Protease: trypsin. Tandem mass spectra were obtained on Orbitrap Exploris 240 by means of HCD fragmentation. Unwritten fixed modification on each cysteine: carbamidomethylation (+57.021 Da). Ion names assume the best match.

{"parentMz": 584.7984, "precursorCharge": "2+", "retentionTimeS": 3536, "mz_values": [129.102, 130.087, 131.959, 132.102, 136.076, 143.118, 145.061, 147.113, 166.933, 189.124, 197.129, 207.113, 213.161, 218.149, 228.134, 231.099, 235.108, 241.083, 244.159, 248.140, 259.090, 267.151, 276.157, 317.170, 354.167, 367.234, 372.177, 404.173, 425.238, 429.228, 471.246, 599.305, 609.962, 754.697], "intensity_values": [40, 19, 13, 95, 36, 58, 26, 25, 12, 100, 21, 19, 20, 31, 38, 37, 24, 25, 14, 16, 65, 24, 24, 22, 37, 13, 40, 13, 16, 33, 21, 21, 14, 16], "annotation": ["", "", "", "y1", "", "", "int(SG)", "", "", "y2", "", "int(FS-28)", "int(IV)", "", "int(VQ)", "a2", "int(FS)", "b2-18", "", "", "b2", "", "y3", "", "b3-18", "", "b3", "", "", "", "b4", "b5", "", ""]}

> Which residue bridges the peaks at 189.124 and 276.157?
The peaks are 87.033 apart, matching serine (S) with residue mass 87.032.

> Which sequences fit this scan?
EEIVQFFSGL
Reliability: almost certain, 99%

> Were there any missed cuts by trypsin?
None were missed.

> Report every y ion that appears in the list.
y1, y2 and y3.

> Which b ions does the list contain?
b2, b3, b4 and b5.